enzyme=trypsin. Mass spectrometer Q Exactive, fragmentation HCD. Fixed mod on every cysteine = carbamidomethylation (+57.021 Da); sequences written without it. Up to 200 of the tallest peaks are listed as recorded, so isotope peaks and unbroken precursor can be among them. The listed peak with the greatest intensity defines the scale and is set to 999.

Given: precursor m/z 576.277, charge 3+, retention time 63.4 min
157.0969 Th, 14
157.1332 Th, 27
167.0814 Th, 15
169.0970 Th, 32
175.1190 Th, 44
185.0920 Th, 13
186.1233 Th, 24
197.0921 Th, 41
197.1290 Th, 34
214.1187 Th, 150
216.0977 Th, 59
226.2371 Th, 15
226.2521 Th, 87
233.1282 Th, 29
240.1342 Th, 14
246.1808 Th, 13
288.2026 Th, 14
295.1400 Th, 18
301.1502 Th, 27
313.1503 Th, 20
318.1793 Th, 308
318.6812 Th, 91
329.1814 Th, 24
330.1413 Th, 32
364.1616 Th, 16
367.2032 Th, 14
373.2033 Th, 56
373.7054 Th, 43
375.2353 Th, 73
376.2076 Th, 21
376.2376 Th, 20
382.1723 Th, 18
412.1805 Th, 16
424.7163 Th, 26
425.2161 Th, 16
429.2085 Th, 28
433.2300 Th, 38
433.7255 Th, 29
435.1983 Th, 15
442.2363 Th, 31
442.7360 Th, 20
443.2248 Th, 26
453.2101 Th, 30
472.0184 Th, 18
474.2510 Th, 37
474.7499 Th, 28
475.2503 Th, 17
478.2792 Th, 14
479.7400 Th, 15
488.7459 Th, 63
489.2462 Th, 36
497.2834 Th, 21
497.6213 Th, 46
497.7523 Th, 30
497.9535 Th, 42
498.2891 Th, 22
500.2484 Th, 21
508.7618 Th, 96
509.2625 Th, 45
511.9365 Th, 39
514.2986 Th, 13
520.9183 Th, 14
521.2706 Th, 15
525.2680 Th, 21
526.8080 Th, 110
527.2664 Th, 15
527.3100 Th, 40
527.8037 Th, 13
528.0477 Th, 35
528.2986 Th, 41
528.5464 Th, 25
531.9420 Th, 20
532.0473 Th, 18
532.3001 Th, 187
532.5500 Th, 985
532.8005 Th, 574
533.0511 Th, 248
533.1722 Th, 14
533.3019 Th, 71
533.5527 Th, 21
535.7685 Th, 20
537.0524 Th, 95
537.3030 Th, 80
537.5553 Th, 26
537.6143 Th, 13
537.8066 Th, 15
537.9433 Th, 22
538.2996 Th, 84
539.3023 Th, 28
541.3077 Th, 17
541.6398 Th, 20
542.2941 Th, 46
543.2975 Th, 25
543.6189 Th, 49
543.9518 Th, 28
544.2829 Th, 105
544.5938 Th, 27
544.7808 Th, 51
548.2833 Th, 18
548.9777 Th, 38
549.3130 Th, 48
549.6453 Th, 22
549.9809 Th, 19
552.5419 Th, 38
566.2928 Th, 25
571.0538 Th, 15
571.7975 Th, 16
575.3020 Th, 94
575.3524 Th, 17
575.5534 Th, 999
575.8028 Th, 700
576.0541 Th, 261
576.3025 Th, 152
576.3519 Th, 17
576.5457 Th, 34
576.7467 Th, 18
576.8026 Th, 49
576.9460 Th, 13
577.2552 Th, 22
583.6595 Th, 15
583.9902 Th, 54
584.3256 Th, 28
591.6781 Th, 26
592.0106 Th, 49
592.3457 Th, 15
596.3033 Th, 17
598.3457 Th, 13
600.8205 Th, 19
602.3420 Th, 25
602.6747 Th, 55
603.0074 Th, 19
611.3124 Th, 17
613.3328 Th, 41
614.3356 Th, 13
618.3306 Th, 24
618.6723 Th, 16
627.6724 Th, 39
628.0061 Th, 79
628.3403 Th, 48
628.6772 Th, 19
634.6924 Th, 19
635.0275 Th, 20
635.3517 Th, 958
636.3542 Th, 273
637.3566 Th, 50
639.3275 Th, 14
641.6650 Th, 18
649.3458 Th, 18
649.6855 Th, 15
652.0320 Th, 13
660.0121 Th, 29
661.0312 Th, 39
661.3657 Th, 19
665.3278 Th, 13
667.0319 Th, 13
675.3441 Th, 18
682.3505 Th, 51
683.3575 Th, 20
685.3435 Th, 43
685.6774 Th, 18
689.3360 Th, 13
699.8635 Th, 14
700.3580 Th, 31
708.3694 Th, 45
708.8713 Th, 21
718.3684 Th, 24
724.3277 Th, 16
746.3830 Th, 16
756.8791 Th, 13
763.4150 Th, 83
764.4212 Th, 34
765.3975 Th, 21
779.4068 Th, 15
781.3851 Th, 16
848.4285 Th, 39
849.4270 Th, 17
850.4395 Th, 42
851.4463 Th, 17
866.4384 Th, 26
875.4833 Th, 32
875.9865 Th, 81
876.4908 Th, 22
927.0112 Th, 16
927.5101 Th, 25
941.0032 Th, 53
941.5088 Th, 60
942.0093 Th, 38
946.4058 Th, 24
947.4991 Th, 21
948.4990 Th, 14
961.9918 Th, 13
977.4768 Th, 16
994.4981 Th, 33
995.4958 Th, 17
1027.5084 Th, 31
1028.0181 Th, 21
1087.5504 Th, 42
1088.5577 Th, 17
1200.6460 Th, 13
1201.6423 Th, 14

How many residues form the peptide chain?
A total of 15 residues.

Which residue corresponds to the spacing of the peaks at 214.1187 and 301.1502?
The interval measures 87.0315 and matches serine (S), residue mass 87.0320.

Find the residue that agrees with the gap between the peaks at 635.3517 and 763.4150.
Peak-to-peak difference 128.0633; matches glutamine (Q), residue mass 128.0586.

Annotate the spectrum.
y1 at 175.1190; a2 at 186.1233; b2-NH3 at 197.0921; b2 at 214.1187; y2 at 288.2026; internal-PSQ-H2O at 295.1400; b3 at 301.1502; internal-PSQ at 313.1503; y5++ at 318.1793; y5++ isotope at 318.6812; internal-SQL at 329.1814; internal-NSQ at 330.1413; y6-H2O++ at 373.2033; y6-H2O++ isotope at 373.7054; y3 at 375.2353; y3 isotope at 376.2376; b4-NH3 at 412.1805; b4 at 429.2085; internal-NSQL at 443.2248; y8++ at 474.2510; y8++ isotope at 474.7499; y8++ 2nd isotope at 475.2503; y9-H3PO4++ at 508.7618; y9-H3PO4++ isotope at 509.2625; a5 at 514.2986; y4-NH3 at 521.2706; b5-NH3 at 525.2680; y4 at 538.2996; y4 isotope at 539.3023; b5 at 542.2941; b5 isotope at 543.2975; parent-H3PO4+++ at 543.6189; parent-H3PO4+++ isotope at 543.9518; y10-H3PO4++ at 544.2829; y10-H3PO4++ isotope at 544.7808; b6-NH3 at 596.3033; y11-H3PO4++ at 600.8205; b6 at 613.3328; b6 isotope at 614.3356; y5-NH3 at 618.3306; y5 at 635.3517; y5 isotope at 636.3542; y5 2nd isotope at 637.3566; b7-H3PO4 at 682.3505; b7-H3PO4 isotope at 683.3575; y13-H3PO4++ at 708.3694; y13-H3PO4++ isotope at 708.8713; y6-NH3 at 746.3830; y6 at 763.4150; y6 isotope at 764.4212; b8-H3PO4 at 779.4068; y7 at 850.4395; y7 isotope at 851.4463; b9-H3PO4 at 866.4384; b9-H2O at 946.4058; y8 at 947.4991; y8 isotope at 948.4990; b10-H3PO4 at 994.4981; b10-H3PO4 isotope at 995.4958; y10-H3PO4 at 1087.5504; y10-H3PO4 isotope at 1088.5577; y11-H3PO4 at 1200.6460; y11-H3PO4 isotope at 1201.6423

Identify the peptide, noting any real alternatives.
VNSQLAS[+79.9663]PSQPYSLR
Confidence in the match: almost certain
Next best: none

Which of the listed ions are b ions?
b2, b3, b4, b5 and b6.